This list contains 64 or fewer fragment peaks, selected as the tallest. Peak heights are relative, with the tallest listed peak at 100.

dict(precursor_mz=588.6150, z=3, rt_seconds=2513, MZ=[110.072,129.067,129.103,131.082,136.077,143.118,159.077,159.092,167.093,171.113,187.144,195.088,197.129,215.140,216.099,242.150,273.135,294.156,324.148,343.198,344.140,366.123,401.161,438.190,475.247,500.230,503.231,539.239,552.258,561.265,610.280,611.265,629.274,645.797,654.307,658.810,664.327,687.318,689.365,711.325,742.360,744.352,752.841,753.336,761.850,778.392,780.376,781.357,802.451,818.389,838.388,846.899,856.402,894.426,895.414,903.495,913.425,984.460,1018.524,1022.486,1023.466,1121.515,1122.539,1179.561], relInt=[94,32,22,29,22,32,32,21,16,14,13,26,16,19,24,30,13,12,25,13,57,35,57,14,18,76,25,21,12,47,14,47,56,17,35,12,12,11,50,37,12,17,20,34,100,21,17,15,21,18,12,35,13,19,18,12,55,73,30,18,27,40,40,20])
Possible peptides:
1. AGLTNWHAGNIEVGHGM (99%)
Mods: none
Calculated mass: 1762.8209 Da
Intensity explained: 73%
From protein: Histone-lysine N-methyltransferase SMYD1 (SMYD1, Q8NB12)
Position in protein: 399-415
Protein's organism: Homo sapiens
Annotation: 761.850 y14++; 110.072 H immonium; 500.230 y5; 984.460 y10; 401.161 y4; 344.140 y3; 629.274 y6; 913.425 y9; 561.265 y11++; 611.265 y6-H2O; 1121.515 y11; 711.325 y13++; 846.899 y16++; 654.307 y12++; 753.336 y14-NH3++; 129.067 b2; 143.118 GL-CO internal; 242.150 b3; 195.088 GH internal; 324.148 WH internal; 503.231 b10-NH3++; 216.099 TN internal; 159.092 W immonium; 539.239 TNWH internal; 752.841 y14-H2O++; 215.140 LT internal; 1022.486 b10; 818.389 y15++; 895.414 y9-H2O; 780.376 b7; 645.797 y12-NH3++; 167.093 GH-CO internal; 197.129 LT-H2O internal; 171.113 GL internal; 438.190 NWH internal; 856.402 y8; 343.198 b4; 187.144 LT-CO internal; 742.360 y7; 838.388 y8-H2O; 552.258 y11-H2O++; 294.156 VGH internal

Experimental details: The analysed material came from Homo sapiens. Tandem mass spectra were obtained by HCD.